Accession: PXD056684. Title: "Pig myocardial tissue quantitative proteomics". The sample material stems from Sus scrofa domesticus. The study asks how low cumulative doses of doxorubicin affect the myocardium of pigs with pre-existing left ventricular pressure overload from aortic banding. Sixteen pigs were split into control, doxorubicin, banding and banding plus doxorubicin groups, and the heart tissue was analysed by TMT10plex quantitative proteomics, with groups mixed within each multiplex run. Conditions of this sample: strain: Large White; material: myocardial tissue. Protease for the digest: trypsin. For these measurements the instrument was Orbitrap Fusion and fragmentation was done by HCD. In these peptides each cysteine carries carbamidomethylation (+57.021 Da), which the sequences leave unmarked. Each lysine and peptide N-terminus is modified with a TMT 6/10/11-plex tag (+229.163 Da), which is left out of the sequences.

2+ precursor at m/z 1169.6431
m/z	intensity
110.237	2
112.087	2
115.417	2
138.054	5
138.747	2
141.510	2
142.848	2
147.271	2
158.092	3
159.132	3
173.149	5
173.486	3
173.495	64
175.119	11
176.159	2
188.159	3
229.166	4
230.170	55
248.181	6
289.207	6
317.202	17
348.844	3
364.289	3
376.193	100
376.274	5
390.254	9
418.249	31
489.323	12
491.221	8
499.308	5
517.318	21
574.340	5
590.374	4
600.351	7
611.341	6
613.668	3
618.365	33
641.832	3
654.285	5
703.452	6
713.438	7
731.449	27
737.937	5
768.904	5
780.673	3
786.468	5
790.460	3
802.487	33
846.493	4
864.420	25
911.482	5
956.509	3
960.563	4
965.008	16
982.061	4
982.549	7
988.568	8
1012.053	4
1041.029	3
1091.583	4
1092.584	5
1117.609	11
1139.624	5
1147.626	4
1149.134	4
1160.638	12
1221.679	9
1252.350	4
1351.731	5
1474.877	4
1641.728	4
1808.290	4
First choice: STVTLAWEKPLYDGGSR
Certainty: very strong, 99%
Chemical formula: C100[13C]8H170N24[15N]2O31
Mass error: -0.8 ppm
Share of listed intensity explained: 69%
Cleavages seen: 14 of 16
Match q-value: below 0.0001
Precursor neutral mass: 2337.272 Da
Labelled peaks: 175.119 [y1] | 376.193 [y4] | 491.221 [y5] | 654.285 [y6] | 864.420 [y8] | 1221.679 [y9] | 611.341 [y9 2+] | 768.904 [y11 2+] | 911.482 [y14 2+] | 317.202 [b1] | 418.249 [b2] | 517.318 [b3] | 618.365 [b4] | 731.449 [b5] | 802.487 [b6] | 988.568 [b7] | 1117.609 [b8] | 1474.877 [b9] | 737.937 [b9 2+] | 786.468 [b10 2+] | 158.092 [y1-NH3] | 499.308 [b3-H2O] | 600.351 [b4-H2O] | 713.438 [b5-H2O] | 289.207 [a1] | 390.254 [a2] | 489.323 [a3] | 590.374 [a4] | 703.452 [a5] | 1160.638 [p-H2O 2+] | 112.087 [immonium R-NH3] | 230.170 [tag ion]